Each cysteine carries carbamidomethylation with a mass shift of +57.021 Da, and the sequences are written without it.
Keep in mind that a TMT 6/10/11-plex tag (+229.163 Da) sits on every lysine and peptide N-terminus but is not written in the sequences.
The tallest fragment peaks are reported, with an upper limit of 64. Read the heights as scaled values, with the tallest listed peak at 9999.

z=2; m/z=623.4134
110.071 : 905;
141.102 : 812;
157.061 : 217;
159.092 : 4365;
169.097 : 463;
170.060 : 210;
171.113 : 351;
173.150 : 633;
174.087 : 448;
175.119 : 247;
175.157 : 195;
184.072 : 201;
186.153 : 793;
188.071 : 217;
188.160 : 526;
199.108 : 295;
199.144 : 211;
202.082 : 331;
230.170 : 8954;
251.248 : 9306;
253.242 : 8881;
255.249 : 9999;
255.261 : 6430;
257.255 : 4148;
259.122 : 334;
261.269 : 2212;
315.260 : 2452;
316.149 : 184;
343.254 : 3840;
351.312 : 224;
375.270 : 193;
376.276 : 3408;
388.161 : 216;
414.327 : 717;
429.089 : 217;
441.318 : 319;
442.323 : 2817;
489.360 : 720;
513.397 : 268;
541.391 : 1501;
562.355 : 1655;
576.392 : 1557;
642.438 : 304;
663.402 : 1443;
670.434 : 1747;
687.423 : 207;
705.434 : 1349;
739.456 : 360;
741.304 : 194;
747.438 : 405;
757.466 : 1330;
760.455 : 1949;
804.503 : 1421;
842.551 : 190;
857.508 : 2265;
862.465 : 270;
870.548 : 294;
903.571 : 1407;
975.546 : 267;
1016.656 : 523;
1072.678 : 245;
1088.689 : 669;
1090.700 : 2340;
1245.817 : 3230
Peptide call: LVVESIK
Chance of being right: 0.99
PTMs: only the fixed ones | Monoisotopic mass: 1244.8110 Da | Protein match: Epoxide hydrolase (A0A3Q2G855) | Position in protein: 288-294 | Order not fixed by the main ion series: none
Peak labels:
mz,ion
230.170,tag ion
343.254,b1
376.276,y1
1245.817,precursor
442.323,b2
315.260,a1
670.434,b4
576.392,y3
541.391,b3
804.503,y5
903.571,y6
705.434,y4
757.466,b5
489.360,y2
414.327,a2
739.456,b5-H2O
642.438,a4
870.548,b6
513.397,a3
687.423,y4-H2O
842.551,a6
316.149,internal-VES

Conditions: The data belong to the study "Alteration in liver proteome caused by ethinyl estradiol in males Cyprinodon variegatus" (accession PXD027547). Species sampled: Cyprinodon variegatus. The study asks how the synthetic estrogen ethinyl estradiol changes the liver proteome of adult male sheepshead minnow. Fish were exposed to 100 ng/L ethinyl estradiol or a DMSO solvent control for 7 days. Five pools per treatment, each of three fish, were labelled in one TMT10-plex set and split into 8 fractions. Sample details: run type: fraction series; material: liver; sex: male; TMT mix: 5 ethinyl estradiol 100 ng/L pools and 5 solvent control (DMSO) pools; time: 7 days exposure. Enzymatic digestion was performed using trypsin. The mass spectrometer used for acquisition was LTQ Orbitrap Elite.